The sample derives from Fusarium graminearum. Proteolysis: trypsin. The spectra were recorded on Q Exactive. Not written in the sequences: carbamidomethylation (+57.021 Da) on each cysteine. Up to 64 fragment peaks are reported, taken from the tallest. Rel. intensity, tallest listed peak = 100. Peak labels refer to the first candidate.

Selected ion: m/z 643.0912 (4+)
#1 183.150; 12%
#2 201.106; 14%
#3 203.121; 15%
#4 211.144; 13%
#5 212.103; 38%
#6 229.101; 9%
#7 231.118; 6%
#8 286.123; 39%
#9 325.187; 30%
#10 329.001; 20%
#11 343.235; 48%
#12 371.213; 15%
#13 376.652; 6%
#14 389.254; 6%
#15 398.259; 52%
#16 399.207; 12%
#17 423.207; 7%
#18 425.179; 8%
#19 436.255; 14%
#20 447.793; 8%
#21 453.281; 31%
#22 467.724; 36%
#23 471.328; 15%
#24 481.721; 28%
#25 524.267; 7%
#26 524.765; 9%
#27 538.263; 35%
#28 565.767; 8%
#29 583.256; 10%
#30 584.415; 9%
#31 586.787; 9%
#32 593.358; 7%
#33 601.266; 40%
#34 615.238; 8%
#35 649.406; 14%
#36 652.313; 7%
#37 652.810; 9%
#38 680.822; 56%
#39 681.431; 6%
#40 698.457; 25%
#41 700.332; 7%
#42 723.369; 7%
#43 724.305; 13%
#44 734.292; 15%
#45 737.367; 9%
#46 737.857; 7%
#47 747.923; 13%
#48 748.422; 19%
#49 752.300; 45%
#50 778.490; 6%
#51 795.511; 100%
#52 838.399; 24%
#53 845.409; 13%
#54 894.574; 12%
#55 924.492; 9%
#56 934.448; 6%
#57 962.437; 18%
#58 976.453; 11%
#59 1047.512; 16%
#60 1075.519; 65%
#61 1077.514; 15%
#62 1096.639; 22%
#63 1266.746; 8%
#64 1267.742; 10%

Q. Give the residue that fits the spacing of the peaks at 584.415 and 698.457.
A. A gap of 114.042 fits asparagine (N), residue mass 114.043.

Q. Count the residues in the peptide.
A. A total of 23 residues.

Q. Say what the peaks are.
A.
343.235 → y3+ +PVK
471.328 → y4+ +K
584.415 → y5+ +L
698.457 → y6+ +N
795.511 → y7+ +P
398.259 → y7++
894.574 → y8+ +V
447.793 → y8++
1096.639 → y10+ +SD
1266.746 → y12+ +GL
747.923 → y14++ +PM
231.118 → b2+ +VM
615.238 → b5+ +CHS
752.300 → b6+ +H
376.652 → b6++
425.179 → b7++ +P
962.437 → b8+ +L
481.721 → b8++
1075.519 → b9+ +L
538.263 → b9++
586.787 → b10++ +P
652.313 → b11++ +M
680.822 → b12++ +G
737.367 → b13++ +L
838.399 → b15++ +SD
681.431 → y6-NH3+
778.490 → y7-NH3+
734.292 → b6-H2O+
203.121 → a2+
724.305 → a6+
183.150 → int(PL-CO)
201.106 → int(PM-CO)
211.144 → int(PL)
212.103 → int(PN)
229.101 → int(PM)
286.123 → int(PMG)
325.187 → int(PNL)
399.207 → int(LPMG)
453.281 → int(PNLK)
601.266 → int(PMGLSD)
649.406 → int(PNLKPV)
652.810 → b11++ M+1
748.422 → y14++ M+1
1267.742 → y12+ M+1

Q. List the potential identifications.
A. VMCHSHPLLPMGLSDVPNLKPVK (confidence 99%)

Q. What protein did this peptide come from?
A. Casein kinase II subunit beta (FUG_LOCUS580561, A0A4E9ENM7, Gibberella zeae), residues 116 to 138.

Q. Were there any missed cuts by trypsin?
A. Zero missed sites.